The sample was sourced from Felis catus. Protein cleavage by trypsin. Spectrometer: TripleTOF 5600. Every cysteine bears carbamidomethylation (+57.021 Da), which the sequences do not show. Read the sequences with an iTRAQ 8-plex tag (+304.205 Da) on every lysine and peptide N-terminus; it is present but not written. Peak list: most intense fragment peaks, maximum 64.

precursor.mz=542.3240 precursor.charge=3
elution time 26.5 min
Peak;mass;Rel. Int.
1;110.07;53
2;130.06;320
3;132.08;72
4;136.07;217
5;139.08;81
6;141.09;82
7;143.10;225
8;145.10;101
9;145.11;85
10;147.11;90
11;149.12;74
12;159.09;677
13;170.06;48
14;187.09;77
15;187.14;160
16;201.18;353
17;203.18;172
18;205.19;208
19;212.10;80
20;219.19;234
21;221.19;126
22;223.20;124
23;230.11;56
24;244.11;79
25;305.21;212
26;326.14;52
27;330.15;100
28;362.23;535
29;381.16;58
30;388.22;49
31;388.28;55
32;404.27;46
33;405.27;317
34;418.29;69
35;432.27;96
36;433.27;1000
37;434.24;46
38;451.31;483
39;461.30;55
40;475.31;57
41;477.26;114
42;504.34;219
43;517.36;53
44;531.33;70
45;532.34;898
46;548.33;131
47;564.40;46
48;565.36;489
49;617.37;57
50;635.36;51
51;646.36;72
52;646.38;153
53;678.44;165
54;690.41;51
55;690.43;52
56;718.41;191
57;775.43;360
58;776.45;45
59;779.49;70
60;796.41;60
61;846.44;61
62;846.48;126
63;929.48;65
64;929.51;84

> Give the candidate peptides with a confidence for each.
{"GAVWGATLNK": 0.99}

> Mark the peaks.
b2 433.27 | b3 532.34 | immonium W 159.09 | b1 362.23 | y2 565.36 | y1 451.31 | b5 775.43 | a2 405.27 | a3 504.34 | cleaved tag 305.21 | b4 718.41 | y3 678.44 | y2-NH3 548.33 | b6 846.48 | b7-H2O 929.51 | int GAT-H2O 212.10 | int WG 244.11 | y4 779.49 | int GAT 230.11

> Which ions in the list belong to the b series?
b1, b2, b3, b4, b5 and b6.

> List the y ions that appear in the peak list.
y1, y2, y3 and y4.